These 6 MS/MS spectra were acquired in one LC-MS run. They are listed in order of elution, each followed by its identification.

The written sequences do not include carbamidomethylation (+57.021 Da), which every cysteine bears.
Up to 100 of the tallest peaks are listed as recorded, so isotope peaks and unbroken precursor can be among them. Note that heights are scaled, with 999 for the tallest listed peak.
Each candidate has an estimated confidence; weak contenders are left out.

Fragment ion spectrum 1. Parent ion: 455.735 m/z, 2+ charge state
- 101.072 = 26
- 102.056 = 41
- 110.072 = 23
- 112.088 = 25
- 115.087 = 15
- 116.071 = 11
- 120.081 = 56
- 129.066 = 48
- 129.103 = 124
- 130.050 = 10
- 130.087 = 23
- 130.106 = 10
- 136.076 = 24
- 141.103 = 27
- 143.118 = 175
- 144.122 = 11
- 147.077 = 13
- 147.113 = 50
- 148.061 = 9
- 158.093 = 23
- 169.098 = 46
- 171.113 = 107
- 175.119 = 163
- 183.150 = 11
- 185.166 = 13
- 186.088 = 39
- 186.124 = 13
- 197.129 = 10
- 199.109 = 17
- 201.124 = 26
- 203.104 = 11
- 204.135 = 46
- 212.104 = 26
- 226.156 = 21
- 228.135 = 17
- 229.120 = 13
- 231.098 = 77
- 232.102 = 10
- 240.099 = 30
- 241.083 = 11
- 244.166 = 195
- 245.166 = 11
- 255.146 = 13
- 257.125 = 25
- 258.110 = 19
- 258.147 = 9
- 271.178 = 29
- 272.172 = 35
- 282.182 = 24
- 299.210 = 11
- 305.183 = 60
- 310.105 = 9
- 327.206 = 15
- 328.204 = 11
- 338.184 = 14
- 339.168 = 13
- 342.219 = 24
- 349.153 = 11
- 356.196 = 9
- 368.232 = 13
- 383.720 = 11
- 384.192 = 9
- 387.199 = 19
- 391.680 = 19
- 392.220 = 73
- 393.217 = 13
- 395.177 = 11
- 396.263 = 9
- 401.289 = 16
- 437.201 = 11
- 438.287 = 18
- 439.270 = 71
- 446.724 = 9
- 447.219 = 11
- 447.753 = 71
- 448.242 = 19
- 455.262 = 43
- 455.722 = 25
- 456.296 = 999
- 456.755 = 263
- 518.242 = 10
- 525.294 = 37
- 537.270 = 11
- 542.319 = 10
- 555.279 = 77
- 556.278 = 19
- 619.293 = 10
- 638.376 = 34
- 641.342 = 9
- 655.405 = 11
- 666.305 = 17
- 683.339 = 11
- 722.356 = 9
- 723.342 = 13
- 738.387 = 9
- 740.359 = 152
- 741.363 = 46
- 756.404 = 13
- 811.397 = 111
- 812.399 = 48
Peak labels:
147.11  y1
204.14  y2
305.18  y3
392.22  y4
555.28  y5
683.34  y6
740.36  y7
811.40  y8
171.11  b2
228.14  b3
356.20  b4
129.10  y1-H2O
130.09  y1-NH3
186.12  y2-H2O
537.27  y5-H2O
666.31  y6-NH3
722.36  y7-H2O
338.18  b4-H2O
339.17  b4-NH3
143.12  a2
447.22  precursor-NH3++
257.13  internal AGQ
349.15  internal GQY
101.07  immonium Q
136.08  immonium Y
130.11  y1-H2O M+1
144.12  a2 M+1
556.28  y5 M+1
741.36  y7 M+1
812.40  y8 M+1
Ranked matches: {"VAGQYSTGK": "99%"}

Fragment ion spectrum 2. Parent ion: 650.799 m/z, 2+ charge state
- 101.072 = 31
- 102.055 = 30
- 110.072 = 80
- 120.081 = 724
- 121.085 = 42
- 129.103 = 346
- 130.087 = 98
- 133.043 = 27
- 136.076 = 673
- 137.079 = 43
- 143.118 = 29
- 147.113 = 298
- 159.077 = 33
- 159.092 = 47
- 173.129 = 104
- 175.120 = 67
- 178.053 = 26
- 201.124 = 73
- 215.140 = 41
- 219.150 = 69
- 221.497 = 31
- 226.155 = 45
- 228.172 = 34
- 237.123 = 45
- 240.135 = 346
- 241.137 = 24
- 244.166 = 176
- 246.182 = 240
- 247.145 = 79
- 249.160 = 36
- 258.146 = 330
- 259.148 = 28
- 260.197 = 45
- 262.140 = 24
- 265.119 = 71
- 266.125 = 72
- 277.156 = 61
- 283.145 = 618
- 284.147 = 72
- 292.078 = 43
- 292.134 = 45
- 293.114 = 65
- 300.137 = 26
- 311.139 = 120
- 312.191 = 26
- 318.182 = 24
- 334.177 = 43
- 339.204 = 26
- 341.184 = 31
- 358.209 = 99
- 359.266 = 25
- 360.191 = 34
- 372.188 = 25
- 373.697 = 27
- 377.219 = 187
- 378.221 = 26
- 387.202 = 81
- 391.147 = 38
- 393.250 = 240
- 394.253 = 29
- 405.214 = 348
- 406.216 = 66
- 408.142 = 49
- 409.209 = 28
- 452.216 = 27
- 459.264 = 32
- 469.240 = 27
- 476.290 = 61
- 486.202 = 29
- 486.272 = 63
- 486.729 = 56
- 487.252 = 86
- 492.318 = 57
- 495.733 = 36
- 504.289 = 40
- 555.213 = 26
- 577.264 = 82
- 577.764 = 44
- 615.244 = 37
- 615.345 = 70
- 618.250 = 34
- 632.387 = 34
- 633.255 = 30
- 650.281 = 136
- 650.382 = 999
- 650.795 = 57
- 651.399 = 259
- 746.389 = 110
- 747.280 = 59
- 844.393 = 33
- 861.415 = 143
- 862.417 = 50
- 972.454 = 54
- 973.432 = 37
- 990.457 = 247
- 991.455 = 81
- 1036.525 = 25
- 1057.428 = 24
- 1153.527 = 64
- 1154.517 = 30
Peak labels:
147.11  y1
244.17  y2
358.21  y3
487.25  y4
615.35  y5
746.39  y6
373.70  y6++
861.42  y7
990.46  y8
495.73  y8++
1153.53  y9
577.26  y9++
311.14  b2
555.21  b4
1057.43  b8
129.10  y1-H2O
130.09  y1-NH3
226.16  y2-H2O
341.18  y3-NH3
469.24  y4-H2O
844.39  y7-NH3
972.45  y8-H2O
973.43  y8-NH3
486.73  y8-H2O++
283.15  a2
650.80  precursor++
240.14  internal KE-H2O
258.15  internal KE
265.12  internal YE-CO
293.11  internal YE
372.19  internal KEN
408.14  internal YED
102.06  immonium E
120.08  immonium F
136.08  immonium Y
121.09  immonium F M+1
137.08  immonium Y M+1
241.14  internal KE-H2O M+1
259.15  internal KE M+1
284.15  a2 M+1
577.76  y9++ M+1
862.42  y7 M+1
991.46  y8 M+1
Ranked matches: {"FYEDMKENPK": "99%"}

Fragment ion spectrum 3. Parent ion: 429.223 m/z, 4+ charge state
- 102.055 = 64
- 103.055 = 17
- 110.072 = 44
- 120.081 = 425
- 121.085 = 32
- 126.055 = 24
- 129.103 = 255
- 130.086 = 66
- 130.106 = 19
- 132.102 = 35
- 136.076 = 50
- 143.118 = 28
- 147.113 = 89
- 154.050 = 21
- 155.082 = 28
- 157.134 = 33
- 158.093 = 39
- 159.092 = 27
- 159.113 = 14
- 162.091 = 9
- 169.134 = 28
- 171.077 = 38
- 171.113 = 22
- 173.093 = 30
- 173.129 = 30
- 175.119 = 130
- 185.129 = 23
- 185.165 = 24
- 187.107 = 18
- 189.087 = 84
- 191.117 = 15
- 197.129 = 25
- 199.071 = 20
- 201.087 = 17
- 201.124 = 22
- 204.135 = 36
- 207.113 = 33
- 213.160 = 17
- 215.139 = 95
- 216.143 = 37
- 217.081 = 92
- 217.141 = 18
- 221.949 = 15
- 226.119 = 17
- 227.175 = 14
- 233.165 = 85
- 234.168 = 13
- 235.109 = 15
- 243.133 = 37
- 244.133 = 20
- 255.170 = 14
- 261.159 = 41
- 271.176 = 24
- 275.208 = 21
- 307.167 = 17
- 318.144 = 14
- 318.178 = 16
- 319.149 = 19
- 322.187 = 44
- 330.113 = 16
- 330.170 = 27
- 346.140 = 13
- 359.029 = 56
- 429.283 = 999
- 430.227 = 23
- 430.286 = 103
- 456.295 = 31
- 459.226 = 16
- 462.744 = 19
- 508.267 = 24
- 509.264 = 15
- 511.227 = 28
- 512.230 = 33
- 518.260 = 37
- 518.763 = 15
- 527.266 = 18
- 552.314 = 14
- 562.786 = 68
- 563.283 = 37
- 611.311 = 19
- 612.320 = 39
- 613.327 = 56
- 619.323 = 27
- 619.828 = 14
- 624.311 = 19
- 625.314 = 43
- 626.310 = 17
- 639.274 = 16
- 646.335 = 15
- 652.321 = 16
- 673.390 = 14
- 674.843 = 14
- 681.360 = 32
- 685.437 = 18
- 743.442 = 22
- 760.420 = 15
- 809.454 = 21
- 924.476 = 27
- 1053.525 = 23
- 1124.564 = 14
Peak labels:
147.11  y1
275.21  y2
552.31  y4
681.36  y5
809.45  y6
924.48  y7
462.74  y7++
1053.53  y8
527.27  y8++
1124.56  y9
562.79  y9++
619.32  y10++
261.16  b2
129.10  y1-H2O
130.09  y1-NH3
518.26  y8-H2O++
674.84  y11-H2O++
459.23  b4-H2O
508.27  b9-H2O++
233.17  a2
102.06  immonium E
120.08  immonium F
136.08  immonium Y
121.09  immonium F M+1
130.11  y1-H2O M+1
234.17  a2 M+1
518.76  y8-H2O++ M+1
563.28  y9++ M+1
619.83  y10++ M+1
Ranked matches: {"LFSELAEDKENYKK": "99%"}

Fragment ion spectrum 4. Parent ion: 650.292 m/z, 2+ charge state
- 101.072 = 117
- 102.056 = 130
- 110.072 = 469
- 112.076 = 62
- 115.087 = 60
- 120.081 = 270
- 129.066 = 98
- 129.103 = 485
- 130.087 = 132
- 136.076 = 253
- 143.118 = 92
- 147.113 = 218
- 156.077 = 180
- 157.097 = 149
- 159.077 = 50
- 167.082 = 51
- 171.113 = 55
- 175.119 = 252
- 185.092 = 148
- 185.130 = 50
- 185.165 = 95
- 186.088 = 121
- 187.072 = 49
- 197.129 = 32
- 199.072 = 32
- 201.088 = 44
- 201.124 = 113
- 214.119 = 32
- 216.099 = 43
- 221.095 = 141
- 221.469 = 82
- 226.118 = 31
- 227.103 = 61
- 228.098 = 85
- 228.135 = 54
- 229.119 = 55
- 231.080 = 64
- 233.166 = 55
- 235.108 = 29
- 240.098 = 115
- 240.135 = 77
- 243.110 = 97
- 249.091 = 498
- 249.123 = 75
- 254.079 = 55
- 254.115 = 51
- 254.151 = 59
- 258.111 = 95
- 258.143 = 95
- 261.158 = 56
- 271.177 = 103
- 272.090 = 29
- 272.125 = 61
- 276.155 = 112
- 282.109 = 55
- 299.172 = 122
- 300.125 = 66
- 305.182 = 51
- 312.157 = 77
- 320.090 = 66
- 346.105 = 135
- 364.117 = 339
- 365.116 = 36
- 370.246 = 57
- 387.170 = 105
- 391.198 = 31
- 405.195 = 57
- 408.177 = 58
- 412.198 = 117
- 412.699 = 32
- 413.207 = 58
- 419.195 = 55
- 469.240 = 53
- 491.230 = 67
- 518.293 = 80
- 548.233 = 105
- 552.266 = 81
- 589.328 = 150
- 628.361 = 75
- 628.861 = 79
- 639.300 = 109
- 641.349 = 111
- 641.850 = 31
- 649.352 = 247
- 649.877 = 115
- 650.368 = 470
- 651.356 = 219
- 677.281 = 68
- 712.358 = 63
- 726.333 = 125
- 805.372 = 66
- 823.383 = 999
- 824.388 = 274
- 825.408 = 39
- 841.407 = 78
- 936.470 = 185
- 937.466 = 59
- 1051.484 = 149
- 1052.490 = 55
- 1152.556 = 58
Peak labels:
147.11  y1
276.16  y2
405.20  y3
552.27  y4
639.30  y5
726.33  y6
823.38  y7
412.20  y7++
936.47  y8
1051.48  y9
1152.56  y10
249.09  b2
364.12  b3
129.10  y1-H2O
130.09  y1-NH3
258.14  y2-H2O
805.37  y7-H2O
185.09  b2-CH4SO
231.08  b2-H2O
346.11  b3-H2O
221.10  a2
254.12  internal PSS-H2O
272.13  internal PSS
419.20  internal PSSF
548.23  internal PSSFE
677.28  internal PSSFEE
102.06  immonium E
120.08  immonium F
365.12  b3 M+1
412.70  y7++ M+1
824.39  y7 M+1
937.47  y8 M+1
1052.49  y9 M+1
Ranked matches: {"M[Oxidation]TDLPSSFEEK": "99%"}

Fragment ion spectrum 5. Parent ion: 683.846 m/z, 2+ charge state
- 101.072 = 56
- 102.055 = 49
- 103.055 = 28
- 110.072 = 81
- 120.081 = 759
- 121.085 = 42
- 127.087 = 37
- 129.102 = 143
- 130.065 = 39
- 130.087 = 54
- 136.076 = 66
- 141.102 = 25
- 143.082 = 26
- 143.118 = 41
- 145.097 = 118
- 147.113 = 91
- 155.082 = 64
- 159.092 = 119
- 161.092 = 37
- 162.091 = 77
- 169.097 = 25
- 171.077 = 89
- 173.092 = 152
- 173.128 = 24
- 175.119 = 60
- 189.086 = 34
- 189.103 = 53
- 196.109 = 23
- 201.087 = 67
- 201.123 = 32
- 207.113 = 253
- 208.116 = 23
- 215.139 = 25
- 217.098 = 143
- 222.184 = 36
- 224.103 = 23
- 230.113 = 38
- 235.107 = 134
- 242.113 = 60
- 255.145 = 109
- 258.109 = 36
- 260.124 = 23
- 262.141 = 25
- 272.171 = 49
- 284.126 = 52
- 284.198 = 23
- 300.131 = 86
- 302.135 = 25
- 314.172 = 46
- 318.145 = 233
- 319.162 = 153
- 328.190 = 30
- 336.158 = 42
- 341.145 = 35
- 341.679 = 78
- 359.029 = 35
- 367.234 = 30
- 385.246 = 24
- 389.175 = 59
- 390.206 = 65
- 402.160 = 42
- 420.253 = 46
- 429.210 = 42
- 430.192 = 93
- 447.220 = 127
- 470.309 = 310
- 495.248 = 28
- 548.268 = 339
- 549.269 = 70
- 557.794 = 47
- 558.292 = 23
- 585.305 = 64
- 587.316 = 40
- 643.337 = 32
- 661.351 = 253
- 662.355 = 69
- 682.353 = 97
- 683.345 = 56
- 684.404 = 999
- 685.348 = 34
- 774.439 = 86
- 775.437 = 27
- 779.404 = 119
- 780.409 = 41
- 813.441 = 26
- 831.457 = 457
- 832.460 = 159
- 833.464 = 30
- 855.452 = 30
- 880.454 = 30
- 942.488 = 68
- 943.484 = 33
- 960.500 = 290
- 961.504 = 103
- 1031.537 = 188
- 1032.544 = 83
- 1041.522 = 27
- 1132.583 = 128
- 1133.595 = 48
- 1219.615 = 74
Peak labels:
147.11  y1
262.14  y2
319.16  y3
447.22  y4
548.27  y5
661.35  y6
774.44  y7
831.46  y8
960.50  y9
1031.54  y10
1132.58  y11
1219.62  y12
235.11  b2
336.16  b3
129.10  y1-H2O
130.09  y1-NH3
302.14  y3-NH3
429.21  y4-H2O
430.19  y4-NH3
643.34  y6-H2O
813.44  y8-H2O
942.49  y9-H2O
557.79  y11-H2O++
217.10  b2-H2O
318.15  b3-H2O
207.11  a2
145.10  internal TA-CO
155.08  internal TA-H2O
161.09  internal ST-CO
171.08  internal ST-H2O
173.09  internal TA
189.09  internal ST
201.09  internal AE
215.14  internal LT
230.11  internal TQ
242.11  internal STA-H2O
258.11  internal AEG
260.12  internal STA
284.20  internal GLL
385.25  internal GLLT
402.16  internal TQGD
101.07  immonium Q
102.06  immonium E
120.08  immonium F
121.09  immonium F M+1
208.12  a2 M+1
549.27  y5 M+1
558.29  y11-H2O++ M+1
662.36  y6 M+1
775.44  y7 M+1
832.46  y8 M+1
833.46  y8 M+2
943.48  y9-H2O M+1
961.50  y9 M+1
1032.54  y10 M+1
1133.60  y11 M+1
Ranked matches: {"FSTAEGLLTQGDK": "99%"}
Another precursor seems to contribute: KGSPVSEIGWETPPPESPR/3 at m/z 684.01, with y1 175.12, y2 272.17, y6 682.35, b7 685.35, y7 779.40, b9 855.45, y8 880.45

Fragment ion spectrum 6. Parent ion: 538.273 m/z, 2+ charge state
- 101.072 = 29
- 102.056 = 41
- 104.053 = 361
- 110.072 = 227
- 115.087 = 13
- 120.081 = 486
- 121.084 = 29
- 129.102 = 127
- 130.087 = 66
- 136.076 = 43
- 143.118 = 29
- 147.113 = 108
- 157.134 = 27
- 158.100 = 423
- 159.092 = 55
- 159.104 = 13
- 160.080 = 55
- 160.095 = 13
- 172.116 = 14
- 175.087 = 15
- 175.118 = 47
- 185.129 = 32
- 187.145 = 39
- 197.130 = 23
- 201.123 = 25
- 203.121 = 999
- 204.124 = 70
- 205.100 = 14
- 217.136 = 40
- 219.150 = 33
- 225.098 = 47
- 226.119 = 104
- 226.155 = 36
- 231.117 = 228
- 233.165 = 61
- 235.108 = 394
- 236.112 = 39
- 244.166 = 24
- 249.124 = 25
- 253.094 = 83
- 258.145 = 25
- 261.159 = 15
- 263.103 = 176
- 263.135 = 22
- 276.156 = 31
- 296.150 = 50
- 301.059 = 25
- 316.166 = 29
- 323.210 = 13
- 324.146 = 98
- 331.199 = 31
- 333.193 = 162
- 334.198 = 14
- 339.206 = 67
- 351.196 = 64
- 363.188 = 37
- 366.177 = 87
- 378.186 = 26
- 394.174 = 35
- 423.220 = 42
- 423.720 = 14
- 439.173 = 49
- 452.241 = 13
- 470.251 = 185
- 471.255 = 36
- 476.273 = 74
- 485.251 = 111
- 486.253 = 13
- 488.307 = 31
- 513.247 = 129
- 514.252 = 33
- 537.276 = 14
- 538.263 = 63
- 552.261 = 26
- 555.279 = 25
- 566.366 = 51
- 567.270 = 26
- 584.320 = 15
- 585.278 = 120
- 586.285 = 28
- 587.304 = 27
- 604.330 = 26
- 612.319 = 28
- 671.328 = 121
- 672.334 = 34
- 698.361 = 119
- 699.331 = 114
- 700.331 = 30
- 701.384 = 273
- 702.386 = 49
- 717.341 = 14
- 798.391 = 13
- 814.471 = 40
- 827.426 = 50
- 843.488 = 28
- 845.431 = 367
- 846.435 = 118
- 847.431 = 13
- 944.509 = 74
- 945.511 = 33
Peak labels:
147.11  y1
333.19  y2
470.25  y3
585.28  y4
698.36  y5
845.43  y6
423.22  y6++
944.51  y7
231.12  b2
378.19  b3
129.10  y1-H2O
130.09  y1-NH3
316.17  y2-NH3
452.24  y3-H2O
567.27  y4-H2O
827.43  y6-H2O
203.12  a2
225.10  internal DH-CO
233.17  internal FL-CO
253.09  internal DH
261.16  internal FL
296.15  internal HW-CO
324.15  internal HW
366.18  internal LDH
439.17  internal DHW
513.25  internal FLDH
552.26  internal LDHW
104.05  immonium M
110.07  immonium H
120.08  immonium F
159.09  immonium W
121.08  immonium F M+1
160.10  immonium W M+1
204.12  a2 M+1
334.20  y2 M+1
423.72  y6++ M+1
471.26  y3 M+1
514.25  internal FLDH M+1
586.29  y4 M+1
846.44  y6 M+1
945.51  y7 M+1
Ranked matches: {"MVFLDHWK": "99%"}

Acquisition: Organism: Homo sapiens. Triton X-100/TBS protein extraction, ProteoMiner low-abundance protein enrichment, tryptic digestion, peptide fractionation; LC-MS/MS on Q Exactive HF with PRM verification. Experimental condition: material: liver tissue; method: LC-MS/MS, Q Exactive HF. Ions fragmented via HCD.